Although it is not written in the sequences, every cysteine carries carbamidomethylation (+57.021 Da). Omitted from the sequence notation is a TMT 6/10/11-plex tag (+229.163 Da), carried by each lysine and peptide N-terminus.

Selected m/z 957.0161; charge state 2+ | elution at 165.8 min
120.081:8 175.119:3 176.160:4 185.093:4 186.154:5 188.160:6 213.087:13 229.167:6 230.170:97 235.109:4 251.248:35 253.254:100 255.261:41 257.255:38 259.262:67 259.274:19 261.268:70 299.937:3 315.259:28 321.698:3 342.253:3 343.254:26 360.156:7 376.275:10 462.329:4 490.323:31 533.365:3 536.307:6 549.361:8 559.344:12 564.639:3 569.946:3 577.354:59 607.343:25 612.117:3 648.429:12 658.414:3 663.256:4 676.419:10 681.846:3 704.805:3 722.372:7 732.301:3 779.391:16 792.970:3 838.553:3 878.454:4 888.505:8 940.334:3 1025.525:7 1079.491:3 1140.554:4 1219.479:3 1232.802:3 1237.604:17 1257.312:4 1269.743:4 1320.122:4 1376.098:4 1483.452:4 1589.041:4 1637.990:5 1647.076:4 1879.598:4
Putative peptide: IFSVPDFVGDACK
Probability correct: 99%
Calculated mass: 1912.0170 Da
Backbone bonds with an ion: 12 of 12
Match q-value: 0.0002
Protein match: Major vault protein (MGAL_10B062589, A0A8B6C847)
Residues: 562-574
Observed mass: 1912.018 Da
Order taken from the database: none
Fragment annotation: y1 376.275 | y2 536.307 | y3 607.343 | y4 722.372 | y5 779.391 | y6 878.454 | y7 1025.525 | y8 1140.554 | y9 1237.604 | b1 343.254 | b2 490.323 | b3 577.354 | b4 676.419 | b6 888.505 | b3-H2O 559.344 | b4-H2O 658.414 | a1 315.259 | a2 462.329 | a3 549.361 | a4 648.429 | int PDF 360.156 | Imm-F 120.081 | cleaved tag 230.170

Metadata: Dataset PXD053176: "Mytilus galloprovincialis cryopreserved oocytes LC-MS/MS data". The origin of the sample is Mytilus galloprovincialis. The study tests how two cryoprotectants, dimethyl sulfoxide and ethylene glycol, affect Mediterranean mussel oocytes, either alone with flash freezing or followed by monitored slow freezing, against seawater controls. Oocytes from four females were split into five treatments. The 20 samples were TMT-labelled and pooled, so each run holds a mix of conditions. Conditions of this sample: material: oocytes; multiplexed conditions: seawater control, DMSO 1.5 M, ethylene glycol 1.5 M, each cryoprotectant with flash freezing or monitored slow freezing; fraction: 7. Proteins were proteolysed with trypsin. Mass spectrometer used: LTQ Orbitrap Elite.